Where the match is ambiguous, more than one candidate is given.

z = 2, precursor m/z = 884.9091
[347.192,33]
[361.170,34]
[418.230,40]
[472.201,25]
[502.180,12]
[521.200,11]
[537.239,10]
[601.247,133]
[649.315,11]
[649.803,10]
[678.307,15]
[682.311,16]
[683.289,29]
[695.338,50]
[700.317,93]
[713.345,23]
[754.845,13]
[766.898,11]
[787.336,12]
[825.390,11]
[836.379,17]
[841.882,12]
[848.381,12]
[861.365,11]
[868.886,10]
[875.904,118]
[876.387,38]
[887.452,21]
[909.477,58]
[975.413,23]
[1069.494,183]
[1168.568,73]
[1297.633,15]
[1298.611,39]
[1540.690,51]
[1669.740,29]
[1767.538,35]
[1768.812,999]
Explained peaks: 347.192 y3, 418.230 y4, 472.201 b4, 502.180 int. EDQE, 601.247 b5, 649.315 y10^2, 678.307 y6-17, 682.311 b6-18, 683.289 b6-17, 695.338 y6, 700.317 b6, 713.345 y11^2, 875.904 precursor-18^2, 876.387 precursor-17^2, 909.477 y7, 1069.494 y8, 1168.568 y9, 1297.633 y10, 1540.690 y12, 1669.740 y13, 1768.812 precursor
What it could be:
#1 VEDQEVC(+57.02)K(+86.04)NYAEAK	probable, 90%
Precursor mass error: +2.9 ppm
Intensity explained: 87%
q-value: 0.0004
Neutral mass: 1767.804 Da

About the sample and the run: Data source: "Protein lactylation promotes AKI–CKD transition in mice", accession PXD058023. organism=Mus musculus. The sample: material: kidney. Enzymatic digestion was performed using trypsin. The data come from timsTOF Pro. Fragment peaks have been charge-reduced to 1+ wherever their charge could be determined.